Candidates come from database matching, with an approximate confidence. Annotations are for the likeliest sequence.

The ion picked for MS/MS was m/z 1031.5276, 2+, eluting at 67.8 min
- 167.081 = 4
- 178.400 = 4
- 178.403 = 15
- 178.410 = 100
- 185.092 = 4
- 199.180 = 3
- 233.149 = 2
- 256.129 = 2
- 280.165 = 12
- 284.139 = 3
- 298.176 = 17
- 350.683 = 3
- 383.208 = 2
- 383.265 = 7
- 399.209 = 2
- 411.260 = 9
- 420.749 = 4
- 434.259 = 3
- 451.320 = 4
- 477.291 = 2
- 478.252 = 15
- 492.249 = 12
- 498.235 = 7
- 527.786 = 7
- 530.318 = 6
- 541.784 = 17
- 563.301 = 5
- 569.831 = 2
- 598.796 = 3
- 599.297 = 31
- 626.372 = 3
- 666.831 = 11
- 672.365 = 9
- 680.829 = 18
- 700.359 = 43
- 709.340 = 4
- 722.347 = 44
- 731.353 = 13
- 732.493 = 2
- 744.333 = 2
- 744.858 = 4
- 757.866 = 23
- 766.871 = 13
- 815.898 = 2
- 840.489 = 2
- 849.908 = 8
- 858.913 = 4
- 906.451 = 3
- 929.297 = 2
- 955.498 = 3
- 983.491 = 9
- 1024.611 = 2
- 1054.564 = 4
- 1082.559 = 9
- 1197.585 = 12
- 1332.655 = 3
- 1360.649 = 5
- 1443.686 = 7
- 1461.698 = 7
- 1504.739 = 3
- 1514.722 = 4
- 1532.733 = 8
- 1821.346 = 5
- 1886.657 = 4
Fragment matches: 233.15 = y2, 530.32 = y5, 434.26 = b1, 563.30 = b2, 700.36 = b3, 983.49 = b5, 1082.56 = b6, 1197.59 = b7, 599.30 = b7(2+), 1360.65 = b8, 680.83 = b8(2+), 1461.70 = b9, 731.35 = b9(2+), 1532.73 = b10, 766.87 = b10(2+), 858.91 = b12(2+), 1443.69 = b9-18, 722.35 = b9-18(2+), 1514.72 = b10-18, 757.87 = b10-18(2+), 849.91 = b12-18(2+), 906.45 = b13-18(2+), 672.37 = a3, 955.50 = a5, 1054.56 = a6, 1332.66 = a8, 1504.74 = a10, 167.08 = internal-PS-18, 185.09 = internal-PS, 256.13 = internal-APS, 280.17 = internal-PSL-18, 284.14 = internal-PW, 298.18 = internal-PSL, 383.21 = internal-PWV, 411.26 = internal-PSLI, 498.24 = internal-PWVD
Proposed sequence: (tmtpro)-EEHPWVDYTAPSLIT
ID confidence: almost certain
Modifications: a TMTpro tag on the N-terminus
Calculated monoisotopic mass: 2061.0380 Da
Bond coverage: 11 of 14
Protein: Translation initiation factor eIF2B subunit alpha (EIF2B1, Q14232)
Organism: Homo sapiens
Neutral mass: 2061.041 Da
Order not fixed by the main ion series: P4-W5, P11-S12, I14-T15

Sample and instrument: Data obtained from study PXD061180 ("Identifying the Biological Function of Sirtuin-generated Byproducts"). organism=Homo sapiens. Recorded for this sample: strain: HCT116; material: cell lysate; extract: soluble fraction after 48-58 °C heat gradient; multiplexed treatments: water control, O-acetyl-ADP-ribose, ADP-ribose, nicotinamide, NAD, AMP (1 mM each). The proteins were cleaved with trypsin. Instrument used: Orbitrap Fusion Lumos. Fragmentation used: HCD.